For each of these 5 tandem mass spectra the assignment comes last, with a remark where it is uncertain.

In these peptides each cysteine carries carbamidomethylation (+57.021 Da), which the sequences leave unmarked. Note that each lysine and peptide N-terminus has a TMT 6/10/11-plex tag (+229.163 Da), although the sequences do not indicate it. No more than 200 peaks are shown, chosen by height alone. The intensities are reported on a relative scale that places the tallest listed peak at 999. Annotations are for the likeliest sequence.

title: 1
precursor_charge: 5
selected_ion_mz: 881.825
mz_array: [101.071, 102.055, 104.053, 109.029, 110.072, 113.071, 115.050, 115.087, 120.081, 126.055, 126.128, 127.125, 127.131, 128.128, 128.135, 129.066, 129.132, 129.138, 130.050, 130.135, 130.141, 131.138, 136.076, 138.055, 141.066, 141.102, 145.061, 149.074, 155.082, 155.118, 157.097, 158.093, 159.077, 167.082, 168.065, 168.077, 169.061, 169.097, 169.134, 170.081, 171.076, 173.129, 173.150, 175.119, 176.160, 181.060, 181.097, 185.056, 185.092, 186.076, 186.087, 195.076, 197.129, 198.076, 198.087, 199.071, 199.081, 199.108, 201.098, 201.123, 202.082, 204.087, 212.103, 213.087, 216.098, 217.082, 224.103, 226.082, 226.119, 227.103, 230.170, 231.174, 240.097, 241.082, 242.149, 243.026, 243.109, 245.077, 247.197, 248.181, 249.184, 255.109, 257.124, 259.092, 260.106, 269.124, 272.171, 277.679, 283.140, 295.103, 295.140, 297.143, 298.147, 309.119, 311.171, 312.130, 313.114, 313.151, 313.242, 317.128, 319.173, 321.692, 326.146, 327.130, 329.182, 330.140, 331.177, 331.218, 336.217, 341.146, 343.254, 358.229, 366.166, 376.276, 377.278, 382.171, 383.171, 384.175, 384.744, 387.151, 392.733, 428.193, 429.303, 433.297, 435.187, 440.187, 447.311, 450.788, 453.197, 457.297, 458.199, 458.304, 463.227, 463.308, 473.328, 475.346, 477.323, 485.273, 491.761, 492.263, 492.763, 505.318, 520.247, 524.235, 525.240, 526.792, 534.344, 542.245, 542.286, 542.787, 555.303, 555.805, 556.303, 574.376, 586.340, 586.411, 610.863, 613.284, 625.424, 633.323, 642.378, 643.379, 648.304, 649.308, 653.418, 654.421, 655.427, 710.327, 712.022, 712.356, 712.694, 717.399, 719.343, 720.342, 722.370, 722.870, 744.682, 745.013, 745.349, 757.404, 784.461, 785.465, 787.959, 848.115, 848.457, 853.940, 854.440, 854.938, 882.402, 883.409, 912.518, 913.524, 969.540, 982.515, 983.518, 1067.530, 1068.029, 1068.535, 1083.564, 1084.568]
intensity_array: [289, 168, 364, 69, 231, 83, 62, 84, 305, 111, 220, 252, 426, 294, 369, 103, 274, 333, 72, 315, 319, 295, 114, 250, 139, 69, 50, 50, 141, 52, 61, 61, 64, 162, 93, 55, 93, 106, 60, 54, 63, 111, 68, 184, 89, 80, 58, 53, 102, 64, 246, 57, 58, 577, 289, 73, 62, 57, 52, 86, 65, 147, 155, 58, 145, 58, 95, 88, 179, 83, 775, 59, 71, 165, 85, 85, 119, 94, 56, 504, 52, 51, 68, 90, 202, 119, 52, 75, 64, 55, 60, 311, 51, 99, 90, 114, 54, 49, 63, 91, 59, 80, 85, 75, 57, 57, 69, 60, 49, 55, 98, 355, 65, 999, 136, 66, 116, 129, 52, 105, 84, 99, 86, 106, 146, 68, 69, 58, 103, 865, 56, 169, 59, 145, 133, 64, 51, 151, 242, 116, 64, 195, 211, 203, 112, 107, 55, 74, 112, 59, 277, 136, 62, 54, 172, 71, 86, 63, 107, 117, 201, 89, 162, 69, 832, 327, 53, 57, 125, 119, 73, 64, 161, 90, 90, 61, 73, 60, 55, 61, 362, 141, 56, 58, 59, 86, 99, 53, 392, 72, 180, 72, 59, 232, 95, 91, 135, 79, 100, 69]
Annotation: -
Top candidate: none found

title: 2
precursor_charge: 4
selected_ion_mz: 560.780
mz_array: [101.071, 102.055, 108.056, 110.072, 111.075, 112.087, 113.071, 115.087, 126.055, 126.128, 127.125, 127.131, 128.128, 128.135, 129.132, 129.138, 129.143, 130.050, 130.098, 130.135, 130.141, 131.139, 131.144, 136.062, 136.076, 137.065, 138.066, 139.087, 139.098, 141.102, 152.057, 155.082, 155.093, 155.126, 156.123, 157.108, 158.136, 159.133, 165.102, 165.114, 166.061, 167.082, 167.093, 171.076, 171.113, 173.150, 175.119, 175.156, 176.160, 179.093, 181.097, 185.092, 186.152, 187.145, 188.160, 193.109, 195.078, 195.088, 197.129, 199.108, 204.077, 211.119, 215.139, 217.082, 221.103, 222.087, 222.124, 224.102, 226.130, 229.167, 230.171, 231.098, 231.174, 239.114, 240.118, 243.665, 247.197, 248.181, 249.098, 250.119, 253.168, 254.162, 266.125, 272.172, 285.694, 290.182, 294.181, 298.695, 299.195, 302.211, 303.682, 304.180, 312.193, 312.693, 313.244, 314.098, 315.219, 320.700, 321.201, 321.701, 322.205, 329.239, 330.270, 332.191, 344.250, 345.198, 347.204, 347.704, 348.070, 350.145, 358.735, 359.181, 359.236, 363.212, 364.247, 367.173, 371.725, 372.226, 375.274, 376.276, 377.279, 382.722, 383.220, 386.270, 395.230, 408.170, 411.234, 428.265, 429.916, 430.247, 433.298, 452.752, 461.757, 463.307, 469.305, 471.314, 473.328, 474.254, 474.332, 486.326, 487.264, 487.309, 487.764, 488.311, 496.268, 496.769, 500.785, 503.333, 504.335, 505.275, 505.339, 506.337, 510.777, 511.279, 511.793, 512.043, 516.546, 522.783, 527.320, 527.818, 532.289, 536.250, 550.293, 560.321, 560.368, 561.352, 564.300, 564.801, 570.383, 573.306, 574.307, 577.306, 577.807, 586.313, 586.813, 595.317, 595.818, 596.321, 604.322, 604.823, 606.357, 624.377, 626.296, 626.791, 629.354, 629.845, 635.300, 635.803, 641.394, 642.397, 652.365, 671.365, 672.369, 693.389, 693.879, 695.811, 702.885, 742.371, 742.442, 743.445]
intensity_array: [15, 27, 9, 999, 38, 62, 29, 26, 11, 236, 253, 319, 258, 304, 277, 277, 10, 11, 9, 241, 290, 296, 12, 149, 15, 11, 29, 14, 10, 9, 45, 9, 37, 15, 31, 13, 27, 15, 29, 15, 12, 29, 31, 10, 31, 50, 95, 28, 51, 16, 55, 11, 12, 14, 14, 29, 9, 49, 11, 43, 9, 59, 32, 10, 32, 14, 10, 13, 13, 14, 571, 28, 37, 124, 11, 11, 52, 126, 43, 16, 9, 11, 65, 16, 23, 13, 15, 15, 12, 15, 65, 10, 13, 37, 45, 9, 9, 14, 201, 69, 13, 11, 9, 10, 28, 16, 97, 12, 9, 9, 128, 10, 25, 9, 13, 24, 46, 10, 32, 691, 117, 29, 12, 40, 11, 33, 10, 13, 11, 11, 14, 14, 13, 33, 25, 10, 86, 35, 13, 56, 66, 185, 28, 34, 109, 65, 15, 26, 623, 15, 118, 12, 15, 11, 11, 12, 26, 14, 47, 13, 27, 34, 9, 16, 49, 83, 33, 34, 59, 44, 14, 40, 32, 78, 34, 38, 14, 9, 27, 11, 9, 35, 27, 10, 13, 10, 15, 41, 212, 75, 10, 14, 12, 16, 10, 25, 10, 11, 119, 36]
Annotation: y1 376.28, y2 504.34, y3 641.39, y3^2 321.20, y4 742.44, y4^2 371.73, y5^2 428.27, y7^2 527.32, b1 386.27, b3 624.38, b3^2 312.69, y2-H2O 486.33, y4-NH3^2 363.21, b2-H2O 469.31, b3-NH3^2 304.18, b4-H3PO4^2 347.20, b5-H3PO4^2 382.72, b6-H3PO4^2 411.23, b7-H3PO4^2 461.76, internal PT-CO 171.11, internal PT-H2O 181.10, internal TI-CO 187.15, internal TI-H2O 197.13, internal PT 199.11, internal TH-CO 211.12, internal TI 215.14, internal TH-H2O 221.10, internal TH 239.11, internal HQ 266.13, internal PTI-H2O 294.18, internal PTI 312.19, internal THQ 367.17, internal PTITH 550.29, immonium Q 101.07, immonium H 110.07, immonium R-NH3 112.09, tag ion 230.17, tag reporter 126.13, tag reporter 127.13, tag reporter 127.13, tag reporter 128.13, tag reporter 128.14, tag reporter 129.13, tag reporter 129.14, tag reporter 129.14, tag reporter 130.14, tag reporter 130.14, tag reporter 131.14, tag reporter 131.14, immonium H+i 111.08, tag ion+i 231.17, internal TH+i 240.12, y3^2+i 321.70, y3^2+2i 322.21, b4-H3PO4^2+i 347.70, y4^2+i 372.23, y1+i 377.28, b5-H3PO4^2+i 383.22, y2+i 505.34, y2+2i 506.34, y7^2+i 527.82, y3+i 642.40, y4+i 743.45
Top candidate: RTHS[+79.9663]AGTS[+79.9663]PTITHQK (outside chance, 35%); else RT[+79.9663]HSAGTS[+79.9663]PTITHQK (outside chance, 35%); else RT[+79.9663]HSAGT[+79.9663]SPTITHQK (outside chance, 5%); else RTHS[+79.9663]AGT[+79.9663]SPTITHQK (outside chance, 5%)
Too few site-determining ions to place the modification firmly.

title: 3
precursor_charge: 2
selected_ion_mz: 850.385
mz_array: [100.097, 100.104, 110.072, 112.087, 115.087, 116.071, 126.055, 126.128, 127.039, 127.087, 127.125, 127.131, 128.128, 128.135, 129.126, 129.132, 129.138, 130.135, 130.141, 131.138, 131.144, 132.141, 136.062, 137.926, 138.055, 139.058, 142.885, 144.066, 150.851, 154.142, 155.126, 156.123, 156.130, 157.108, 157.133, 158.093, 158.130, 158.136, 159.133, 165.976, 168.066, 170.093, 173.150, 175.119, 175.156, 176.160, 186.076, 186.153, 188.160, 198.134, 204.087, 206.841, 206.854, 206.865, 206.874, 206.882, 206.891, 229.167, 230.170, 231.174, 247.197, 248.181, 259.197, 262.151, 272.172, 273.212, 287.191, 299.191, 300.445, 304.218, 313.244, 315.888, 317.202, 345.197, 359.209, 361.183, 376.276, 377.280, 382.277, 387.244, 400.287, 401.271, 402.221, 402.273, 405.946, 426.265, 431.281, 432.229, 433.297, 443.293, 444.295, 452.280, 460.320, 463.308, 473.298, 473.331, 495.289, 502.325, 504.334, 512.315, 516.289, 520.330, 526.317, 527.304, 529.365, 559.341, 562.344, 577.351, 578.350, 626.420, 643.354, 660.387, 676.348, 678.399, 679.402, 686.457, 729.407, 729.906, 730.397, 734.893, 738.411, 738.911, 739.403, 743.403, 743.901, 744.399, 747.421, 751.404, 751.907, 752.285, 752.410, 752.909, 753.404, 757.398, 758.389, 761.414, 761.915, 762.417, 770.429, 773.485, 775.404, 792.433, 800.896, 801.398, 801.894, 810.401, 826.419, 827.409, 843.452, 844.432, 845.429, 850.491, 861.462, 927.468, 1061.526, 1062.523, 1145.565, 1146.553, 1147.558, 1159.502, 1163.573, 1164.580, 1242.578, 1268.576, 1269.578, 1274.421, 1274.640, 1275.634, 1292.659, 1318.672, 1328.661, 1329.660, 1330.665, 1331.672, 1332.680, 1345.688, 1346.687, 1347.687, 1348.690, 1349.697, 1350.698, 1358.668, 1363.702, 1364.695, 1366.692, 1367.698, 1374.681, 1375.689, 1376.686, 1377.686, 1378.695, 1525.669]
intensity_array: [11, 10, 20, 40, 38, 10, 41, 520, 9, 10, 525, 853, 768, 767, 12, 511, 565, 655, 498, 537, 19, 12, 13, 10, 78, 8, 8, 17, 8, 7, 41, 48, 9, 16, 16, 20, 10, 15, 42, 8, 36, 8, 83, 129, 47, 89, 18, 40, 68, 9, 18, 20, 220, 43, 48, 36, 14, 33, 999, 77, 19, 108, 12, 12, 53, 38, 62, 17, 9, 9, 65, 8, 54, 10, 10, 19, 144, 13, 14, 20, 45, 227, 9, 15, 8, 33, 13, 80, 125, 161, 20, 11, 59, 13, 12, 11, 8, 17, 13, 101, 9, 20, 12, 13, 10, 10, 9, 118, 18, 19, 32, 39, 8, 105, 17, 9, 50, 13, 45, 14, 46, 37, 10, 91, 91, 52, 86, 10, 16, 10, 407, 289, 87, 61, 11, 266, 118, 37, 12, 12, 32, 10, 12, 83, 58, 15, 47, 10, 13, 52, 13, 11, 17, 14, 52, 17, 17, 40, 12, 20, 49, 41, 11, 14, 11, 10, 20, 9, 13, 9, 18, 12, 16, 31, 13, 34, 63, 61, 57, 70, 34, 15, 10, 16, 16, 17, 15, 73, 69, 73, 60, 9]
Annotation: y1 376.28, y2 433.30, y3 520.33, y4 577.35, y5 678.40, b1 287.19, b2 443.29, y3-H2O 502.33, y4-H2O 559.34, y5-H2O 660.39, y6-H3PO4 747.42, y7-H3PO4 861.46, y9-H3PO4 1159.50, b2-NH3 426.27, b3-H3PO4 512.32, b4-H3PO4 643.35, b5-H3PO4 757.40, a1 259.20, precursor-H3PO4^2 801.40, immonium R-NH3 112.09, tag ion 230.17, tag reporter 126.13, tag reporter 127.13, tag reporter 127.13, tag reporter 128.13, tag reporter 128.14, tag reporter 129.13, tag reporter 129.13, tag reporter 129.14, tag reporter 130.14, tag reporter 130.14, tag reporter 131.14, tag reporter 131.14, tag reporter+i 132.14, tag ion+i 231.17, y1+i 377.28, b2+i 444.30, y4+i 578.35, y5+i 679.40, b5-H3PO4+i 758.39, precursor-H3PO4^2+i 801.89
Top candidate: GRS[+79.9663]MNS[+79.9663]TGSGK (uncertain, 50%); else GRS[+79.9663]MNST[+79.9663]GSGK (uncertain, 45%)
Too few site-determining ions to place the modification firmly.

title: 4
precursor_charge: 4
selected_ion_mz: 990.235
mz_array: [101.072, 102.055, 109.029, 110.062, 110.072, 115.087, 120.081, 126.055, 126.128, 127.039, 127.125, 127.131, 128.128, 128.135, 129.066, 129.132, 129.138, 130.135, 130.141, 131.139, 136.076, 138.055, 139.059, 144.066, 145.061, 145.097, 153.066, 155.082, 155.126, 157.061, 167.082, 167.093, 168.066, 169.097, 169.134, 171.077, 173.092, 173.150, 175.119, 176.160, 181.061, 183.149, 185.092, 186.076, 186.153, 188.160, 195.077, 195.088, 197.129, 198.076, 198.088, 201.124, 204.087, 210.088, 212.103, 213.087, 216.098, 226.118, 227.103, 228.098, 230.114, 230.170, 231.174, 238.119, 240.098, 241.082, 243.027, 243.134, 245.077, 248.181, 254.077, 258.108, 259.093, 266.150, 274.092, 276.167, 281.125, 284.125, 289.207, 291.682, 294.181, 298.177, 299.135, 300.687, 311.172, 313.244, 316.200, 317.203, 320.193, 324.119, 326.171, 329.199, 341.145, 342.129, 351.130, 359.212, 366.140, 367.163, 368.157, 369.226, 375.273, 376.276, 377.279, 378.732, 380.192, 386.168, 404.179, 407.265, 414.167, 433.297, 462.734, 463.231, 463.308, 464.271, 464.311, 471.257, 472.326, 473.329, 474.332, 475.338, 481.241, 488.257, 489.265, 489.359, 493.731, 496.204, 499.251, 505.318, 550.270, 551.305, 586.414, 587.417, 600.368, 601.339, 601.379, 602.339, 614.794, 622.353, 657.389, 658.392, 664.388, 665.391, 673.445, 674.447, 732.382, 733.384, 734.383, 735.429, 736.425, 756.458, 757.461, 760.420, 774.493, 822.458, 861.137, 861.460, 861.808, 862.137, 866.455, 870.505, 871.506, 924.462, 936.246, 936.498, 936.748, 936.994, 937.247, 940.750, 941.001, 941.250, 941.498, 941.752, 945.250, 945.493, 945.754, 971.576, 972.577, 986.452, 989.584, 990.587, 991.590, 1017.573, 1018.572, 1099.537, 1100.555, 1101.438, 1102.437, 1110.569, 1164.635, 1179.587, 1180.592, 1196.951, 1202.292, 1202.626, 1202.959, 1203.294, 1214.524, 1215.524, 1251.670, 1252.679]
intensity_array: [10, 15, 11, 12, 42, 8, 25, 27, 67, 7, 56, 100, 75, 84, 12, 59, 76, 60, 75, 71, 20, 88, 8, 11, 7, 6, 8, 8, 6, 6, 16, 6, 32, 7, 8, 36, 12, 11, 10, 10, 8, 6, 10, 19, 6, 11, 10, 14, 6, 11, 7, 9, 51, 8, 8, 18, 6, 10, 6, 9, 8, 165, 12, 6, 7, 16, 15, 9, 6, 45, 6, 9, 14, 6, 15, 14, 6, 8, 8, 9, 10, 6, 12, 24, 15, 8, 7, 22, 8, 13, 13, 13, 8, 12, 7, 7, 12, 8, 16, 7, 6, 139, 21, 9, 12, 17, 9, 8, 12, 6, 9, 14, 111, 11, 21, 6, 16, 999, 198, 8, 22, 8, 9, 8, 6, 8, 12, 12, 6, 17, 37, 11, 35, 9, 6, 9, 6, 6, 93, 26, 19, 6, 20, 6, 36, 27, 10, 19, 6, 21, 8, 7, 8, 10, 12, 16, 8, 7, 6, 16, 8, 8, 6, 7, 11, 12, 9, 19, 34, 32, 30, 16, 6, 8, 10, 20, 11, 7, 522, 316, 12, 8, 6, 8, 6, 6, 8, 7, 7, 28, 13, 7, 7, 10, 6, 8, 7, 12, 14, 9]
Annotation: -
Top candidate: unassigned

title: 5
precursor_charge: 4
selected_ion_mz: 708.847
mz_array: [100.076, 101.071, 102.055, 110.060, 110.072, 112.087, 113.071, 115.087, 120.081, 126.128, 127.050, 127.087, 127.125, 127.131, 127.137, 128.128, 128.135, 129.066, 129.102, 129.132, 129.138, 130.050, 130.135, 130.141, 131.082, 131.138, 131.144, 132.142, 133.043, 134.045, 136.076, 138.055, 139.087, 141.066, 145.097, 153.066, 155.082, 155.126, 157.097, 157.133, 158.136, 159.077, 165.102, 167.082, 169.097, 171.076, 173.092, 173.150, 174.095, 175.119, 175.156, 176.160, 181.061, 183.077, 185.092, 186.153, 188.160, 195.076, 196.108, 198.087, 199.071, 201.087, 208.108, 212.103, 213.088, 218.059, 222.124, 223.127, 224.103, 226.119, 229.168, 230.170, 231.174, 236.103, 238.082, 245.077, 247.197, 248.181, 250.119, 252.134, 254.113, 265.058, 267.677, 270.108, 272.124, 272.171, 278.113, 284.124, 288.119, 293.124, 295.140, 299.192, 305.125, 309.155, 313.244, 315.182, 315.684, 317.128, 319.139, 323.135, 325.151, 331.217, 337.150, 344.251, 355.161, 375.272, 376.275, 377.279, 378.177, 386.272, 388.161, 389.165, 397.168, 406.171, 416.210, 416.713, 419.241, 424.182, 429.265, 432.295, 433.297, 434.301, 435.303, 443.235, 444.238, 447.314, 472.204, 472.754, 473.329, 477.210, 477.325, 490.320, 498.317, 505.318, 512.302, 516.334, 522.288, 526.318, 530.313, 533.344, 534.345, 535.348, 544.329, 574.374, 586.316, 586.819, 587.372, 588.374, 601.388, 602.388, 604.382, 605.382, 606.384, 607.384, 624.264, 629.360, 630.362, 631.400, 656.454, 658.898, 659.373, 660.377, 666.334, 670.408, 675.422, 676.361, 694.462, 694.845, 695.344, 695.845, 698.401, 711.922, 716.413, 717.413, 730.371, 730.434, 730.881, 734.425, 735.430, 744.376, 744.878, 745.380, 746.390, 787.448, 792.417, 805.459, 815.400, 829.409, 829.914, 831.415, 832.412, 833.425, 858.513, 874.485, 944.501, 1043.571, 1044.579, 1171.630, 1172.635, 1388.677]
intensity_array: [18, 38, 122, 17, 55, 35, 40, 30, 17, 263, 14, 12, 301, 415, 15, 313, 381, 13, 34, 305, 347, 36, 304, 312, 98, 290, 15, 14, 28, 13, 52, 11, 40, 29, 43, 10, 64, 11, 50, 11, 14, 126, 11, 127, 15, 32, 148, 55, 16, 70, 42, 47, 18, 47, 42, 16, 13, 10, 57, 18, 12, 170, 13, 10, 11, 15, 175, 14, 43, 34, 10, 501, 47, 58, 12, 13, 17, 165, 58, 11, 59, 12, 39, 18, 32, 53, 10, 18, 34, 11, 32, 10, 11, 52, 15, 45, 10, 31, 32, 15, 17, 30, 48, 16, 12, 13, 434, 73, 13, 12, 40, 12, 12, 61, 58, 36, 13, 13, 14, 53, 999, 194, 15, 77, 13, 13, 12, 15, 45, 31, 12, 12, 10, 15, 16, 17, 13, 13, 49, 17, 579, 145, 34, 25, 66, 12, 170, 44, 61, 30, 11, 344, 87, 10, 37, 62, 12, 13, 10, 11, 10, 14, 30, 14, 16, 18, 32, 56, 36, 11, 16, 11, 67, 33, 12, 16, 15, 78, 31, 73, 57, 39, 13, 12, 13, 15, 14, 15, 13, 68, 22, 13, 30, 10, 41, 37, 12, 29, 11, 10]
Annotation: -
Top candidate: not identified

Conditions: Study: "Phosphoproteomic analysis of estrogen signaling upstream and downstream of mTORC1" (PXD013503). Derived from Homo sapiens. The study examines how estrogen signaling in breast cancer cells acts upstream and downstream of mTORC1 by comparing phosphoproteomes of cells treated with estrogen alone or with estrogen plus the mTOR inhibitor rapamycin. The samples were TMT-labelled and pooled, and each run holds all conditions mixed. The data come from Q Exactive.